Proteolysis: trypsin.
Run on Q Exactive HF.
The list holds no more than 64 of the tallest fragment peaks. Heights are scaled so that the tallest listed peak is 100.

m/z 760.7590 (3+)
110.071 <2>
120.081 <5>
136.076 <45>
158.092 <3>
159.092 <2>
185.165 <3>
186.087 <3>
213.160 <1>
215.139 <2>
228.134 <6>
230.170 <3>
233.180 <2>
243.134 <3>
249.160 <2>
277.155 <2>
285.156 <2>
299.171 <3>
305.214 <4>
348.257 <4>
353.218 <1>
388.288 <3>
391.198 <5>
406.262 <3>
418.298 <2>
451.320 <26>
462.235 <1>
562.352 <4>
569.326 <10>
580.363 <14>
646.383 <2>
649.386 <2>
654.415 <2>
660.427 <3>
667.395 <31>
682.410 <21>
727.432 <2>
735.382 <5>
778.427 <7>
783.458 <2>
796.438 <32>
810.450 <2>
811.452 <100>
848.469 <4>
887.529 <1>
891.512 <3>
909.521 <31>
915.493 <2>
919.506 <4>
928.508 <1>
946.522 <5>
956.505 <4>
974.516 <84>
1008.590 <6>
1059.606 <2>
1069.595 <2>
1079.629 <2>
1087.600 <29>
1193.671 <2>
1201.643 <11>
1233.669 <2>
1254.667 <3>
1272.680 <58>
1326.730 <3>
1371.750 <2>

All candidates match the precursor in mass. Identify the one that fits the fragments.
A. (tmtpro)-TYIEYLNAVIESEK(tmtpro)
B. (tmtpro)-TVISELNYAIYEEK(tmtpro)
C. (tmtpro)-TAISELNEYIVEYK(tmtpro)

A fits best.

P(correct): 99%
Fragment ions: 136.08 is imm. Y; 158.09 is int NA-CO; 185.17 is int VI-CO; 186.09 is int NA; 213.16 is int VI; 215.14 is int IE-CO; 228.13 is int LN; 243.13 is int IE; 249.16 is int YI-CO; 277.16 is int YI; 285.16 is int NAV; 299.17 is int LNA; 305.21 is whole tag; 391.20 is int YLN; 406.26 is b1; 451.32 is y1; 462.24 is int YLNA; 562.35 is y2-H2O; 569.33 is b2; 580.36 is y2; 649.39 is y3-H2O; 654.42 is a3; 667.40 is y3; 682.41 is b3; 778.43 is y4-H2O; 783.46 is a4; 796.44 is y4; 811.45 is b4; 891.51 is y5-H2O; 909.52 is y5; 946.52 is a5; 956.51 is b5-H2O; 974.52 is b5; 1008.59 is y6; 1059.61 is a6; 1069.60 is b6-H2O; 1079.63 is y7; 1087.60 is b6; 1193.67 is y8; 1201.64 is b7; 1254.67 is b8-H2O; 1272.68 is b8; 1371.75 is b9